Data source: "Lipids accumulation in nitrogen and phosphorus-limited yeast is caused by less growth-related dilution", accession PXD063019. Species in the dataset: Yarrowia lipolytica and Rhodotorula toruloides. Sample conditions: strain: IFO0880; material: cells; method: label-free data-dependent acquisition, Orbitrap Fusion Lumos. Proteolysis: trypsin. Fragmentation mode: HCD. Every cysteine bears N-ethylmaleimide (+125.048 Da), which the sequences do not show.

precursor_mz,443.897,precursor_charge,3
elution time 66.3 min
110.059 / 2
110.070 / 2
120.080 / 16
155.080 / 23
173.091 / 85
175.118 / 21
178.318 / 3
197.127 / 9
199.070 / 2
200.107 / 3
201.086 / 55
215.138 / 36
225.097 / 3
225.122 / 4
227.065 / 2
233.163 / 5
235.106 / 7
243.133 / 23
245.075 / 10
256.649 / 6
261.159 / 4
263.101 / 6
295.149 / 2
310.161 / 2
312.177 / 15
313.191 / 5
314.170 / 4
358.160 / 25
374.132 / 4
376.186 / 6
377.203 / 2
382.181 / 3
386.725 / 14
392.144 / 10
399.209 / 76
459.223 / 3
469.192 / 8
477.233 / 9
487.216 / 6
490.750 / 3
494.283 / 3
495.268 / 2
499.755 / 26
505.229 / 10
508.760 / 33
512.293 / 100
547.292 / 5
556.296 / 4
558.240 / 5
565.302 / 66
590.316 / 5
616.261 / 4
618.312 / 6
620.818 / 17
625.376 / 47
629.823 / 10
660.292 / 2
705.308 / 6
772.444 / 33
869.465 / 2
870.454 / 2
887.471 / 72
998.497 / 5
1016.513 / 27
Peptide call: AELEDFLLSHR (almost certain, 99%)
Chemical formula: C59H92N16O19 | Calculated monoisotopic mass: 1328.6725 Da | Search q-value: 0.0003 | Precursor neutral mass: 1328.669 Da
Annotation: y1 +R at 175.118 | y2 +H at 312.177 | y3 +S at 399.209 | y3^2 at 200.107 | y4 +L at 512.293 | y4^2 at 256.649 | y5 +L at 625.376 | y5^2 at 313.191 | y6 +F at 772.444 | y6^2 at 386.725 | y7 +D at 887.471 | y8 +E at 1016.513 | y8^2 at 508.760 | y9^2 +L at 565.302 | y9^3 at 377.203 | y10^2 +E at 629.823 | b2 +AE at 201.086 | b3 +L at 314.170 | b5 +ED at 558.240 | b6 +F at 705.308 | y2-NH3 at 295.149 | y3-NH3 at 382.181 | y4-H2O at 494.283 | y4-NH3 at 495.268 | y7-H2O at 869.465 | y8-H2O at 998.497 | y8-H2O^2 at 499.755 | y9-H2O^2 at 556.296 | y10-H2O^2 at 620.818 | a2 at 173.091 | int EL-CO at 215.138 | int SH at 225.097 | int EL-H2O at 225.122 | int ED-H2O at 227.065 | int FL-CO at 233.163 | int DF-CO at 235.106 | int EL at 243.133 | int ED at 245.075 | int FL at 261.159 | int DF at 263.101 | int LED at 358.160 | int EDF-H2O at 374.132 | int DFL at 376.186 | int EDF at 392.144 | int LEDF at 505.229 | H immonium at 110.070 | F immonium at 120.080